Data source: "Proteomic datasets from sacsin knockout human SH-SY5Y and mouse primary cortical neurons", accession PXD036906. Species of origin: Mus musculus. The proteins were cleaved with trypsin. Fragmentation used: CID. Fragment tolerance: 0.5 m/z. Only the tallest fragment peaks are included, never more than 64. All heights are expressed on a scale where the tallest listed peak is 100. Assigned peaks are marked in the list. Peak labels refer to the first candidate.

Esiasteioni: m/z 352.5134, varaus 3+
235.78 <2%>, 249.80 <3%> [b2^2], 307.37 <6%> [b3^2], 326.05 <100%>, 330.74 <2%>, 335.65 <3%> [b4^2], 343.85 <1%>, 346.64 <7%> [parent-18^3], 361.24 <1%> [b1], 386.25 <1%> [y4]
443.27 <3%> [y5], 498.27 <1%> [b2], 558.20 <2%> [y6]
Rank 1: (tmt)-MHDGGGPR (secure, 99%)
Modifications: a TMT 6/10/11-plex tag on the N-terminus | Molecular formula: C40[13C]4H71N14[15N]O13S | Matched intensity: 21% | Taxon: Mus musculus | Observed mass: 1054.518 Da